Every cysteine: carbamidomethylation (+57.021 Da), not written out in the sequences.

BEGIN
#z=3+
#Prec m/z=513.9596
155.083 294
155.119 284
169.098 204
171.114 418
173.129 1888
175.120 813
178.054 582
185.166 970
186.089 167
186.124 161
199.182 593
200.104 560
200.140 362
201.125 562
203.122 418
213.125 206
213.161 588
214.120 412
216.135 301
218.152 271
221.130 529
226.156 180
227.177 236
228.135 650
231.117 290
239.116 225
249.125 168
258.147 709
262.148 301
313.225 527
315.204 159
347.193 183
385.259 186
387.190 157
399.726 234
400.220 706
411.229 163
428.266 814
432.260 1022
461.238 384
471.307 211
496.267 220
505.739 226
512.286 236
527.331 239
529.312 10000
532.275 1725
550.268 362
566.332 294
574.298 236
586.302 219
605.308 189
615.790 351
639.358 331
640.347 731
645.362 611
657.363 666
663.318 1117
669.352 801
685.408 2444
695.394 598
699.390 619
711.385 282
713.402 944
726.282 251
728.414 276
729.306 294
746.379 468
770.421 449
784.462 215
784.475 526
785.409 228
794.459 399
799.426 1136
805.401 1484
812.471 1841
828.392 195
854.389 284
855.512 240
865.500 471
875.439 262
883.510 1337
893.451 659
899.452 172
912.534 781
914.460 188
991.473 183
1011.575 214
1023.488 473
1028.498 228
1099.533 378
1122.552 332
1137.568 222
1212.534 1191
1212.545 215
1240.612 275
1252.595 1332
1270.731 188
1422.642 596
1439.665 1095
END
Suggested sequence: LLTHTFVAQPGLSR - almost certain, 99%
Modifications: none
Molecular formula: C70H114N20O19
Monoisotopic mass: 1538.8569 Da
Bonds covered: 8 of 13
Fragment ions: 175.120 = y1 | 199.182 = a2 | 227.177 = b2 | 258.147 = internal GLS | 432.260 = y4 | 512.286 = y5-17 | 529.312 = y5 | 566.332 = b5 | 639.358 = y6-18 | 640.347 = y6-17 | 685.408 = a6 | 695.394 = b6-18 | 711.385 = y7-17 | 713.402 = b6 | 728.414 = y7 | 784.475 = a7 | 794.459 = b7-18 | 812.471 = b7 | 855.512 = a8 | 865.500 = b8-18 | 883.510 = b8 | 1011.575 = b9

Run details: This sample is of Homo sapiens origin. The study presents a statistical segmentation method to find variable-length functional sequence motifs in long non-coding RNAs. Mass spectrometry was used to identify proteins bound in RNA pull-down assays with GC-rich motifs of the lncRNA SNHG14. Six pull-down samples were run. The protein sample was treated with trypsin for digestion. The spectra were recorded on Orbitrap Exploris 480. Where isotope peaks gave a fragment's charge, it was converted to its singly charged m/z.